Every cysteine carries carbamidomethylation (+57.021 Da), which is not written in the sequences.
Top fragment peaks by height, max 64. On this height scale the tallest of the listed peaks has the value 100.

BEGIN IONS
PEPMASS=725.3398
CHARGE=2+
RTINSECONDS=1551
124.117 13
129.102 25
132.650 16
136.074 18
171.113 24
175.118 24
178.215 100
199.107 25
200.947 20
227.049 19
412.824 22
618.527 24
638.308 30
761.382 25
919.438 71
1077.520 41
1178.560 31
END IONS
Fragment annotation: y9 = 919.438, y11 = 1077.520, y12 = 1178.560, y13²⁺ = 638.308, y7 = 761.382, int(PT) = 199.107, int(GL) = 171.113, y1 = 175.118
ID: SSPTSASACGAQGLR
Estimated confidence: highly likely
Matched intensity: 51%
Bond coverage: 6 of 14
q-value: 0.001
Species: Homo sapiens
Neutral mass: 1448.665 Da

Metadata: Organism of origin: Homo sapiens. Conditions of this sample: material: retinal pigment epithelium, organelle-enriched fraction; clinical group: no AMD (Minnesota Grading System stage 1). The sample was digested using trypsin. What were the spectra measured on? Orbitrap Fusion Lumos.